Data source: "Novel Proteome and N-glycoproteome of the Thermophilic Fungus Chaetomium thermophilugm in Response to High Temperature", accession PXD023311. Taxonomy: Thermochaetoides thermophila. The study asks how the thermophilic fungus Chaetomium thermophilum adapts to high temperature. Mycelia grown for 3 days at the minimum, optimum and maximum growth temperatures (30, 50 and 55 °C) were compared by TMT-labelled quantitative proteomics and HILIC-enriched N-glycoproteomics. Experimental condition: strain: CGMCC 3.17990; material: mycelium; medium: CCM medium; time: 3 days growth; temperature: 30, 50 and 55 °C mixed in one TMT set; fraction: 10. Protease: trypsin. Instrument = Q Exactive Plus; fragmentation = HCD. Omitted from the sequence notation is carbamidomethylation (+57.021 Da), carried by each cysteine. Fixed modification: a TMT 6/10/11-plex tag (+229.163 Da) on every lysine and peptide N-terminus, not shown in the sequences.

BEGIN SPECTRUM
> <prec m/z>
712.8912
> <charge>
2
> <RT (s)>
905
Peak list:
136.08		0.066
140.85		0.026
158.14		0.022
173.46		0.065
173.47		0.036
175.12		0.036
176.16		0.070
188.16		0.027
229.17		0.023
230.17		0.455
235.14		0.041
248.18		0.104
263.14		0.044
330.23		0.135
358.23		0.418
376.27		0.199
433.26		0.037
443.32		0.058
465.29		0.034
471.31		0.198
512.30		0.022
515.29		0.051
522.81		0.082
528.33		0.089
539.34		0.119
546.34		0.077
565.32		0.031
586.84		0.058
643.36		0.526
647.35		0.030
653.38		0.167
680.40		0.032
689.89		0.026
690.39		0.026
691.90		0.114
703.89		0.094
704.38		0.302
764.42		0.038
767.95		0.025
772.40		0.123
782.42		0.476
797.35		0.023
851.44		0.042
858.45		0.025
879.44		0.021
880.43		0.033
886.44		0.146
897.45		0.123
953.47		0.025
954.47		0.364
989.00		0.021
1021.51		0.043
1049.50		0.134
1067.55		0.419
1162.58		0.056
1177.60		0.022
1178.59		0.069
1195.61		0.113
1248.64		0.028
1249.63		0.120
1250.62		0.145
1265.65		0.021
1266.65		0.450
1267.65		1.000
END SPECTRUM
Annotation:
- y1 +K, 376.27
- y2 +Y, 539.34
- y3 +N, 653.38
- y4 +E, 782.42
- y5 +N(+0.98), 897.45
- y6 +G, 954.47
- y7 +L, 1067.55
- b1 +Q, 358.23
- b2 +L, 471.31
- b3 +G, 528.33
- b4 +N(+0.98), 643.36
- b5 +E, 772.40
- b6 +N, 886.44
- b7 +Y, 1049.50
- y4-18, 764.42
- y5-18, 879.44
- y5-17, 880.43
- a1, 330.23
- a2, 443.32
- a6, 858.45
- a7, 1021.51
- prec-18^2+, 703.89
- prec-17^2+, 704.38
- imm. Y, 136.08
- intact tag, 230.17
Hits:
* QLGN(+0.98)ENYK 0.99
Chemical formula: C57[13C]8H103N13[15N]2O20
Calculated monoisotopic mass: 1423.7713 Da
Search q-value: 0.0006
Species: Chaetomium thermophilum
Neutral mass: 1423.768 Da
Residues whose order the peaks leave open: none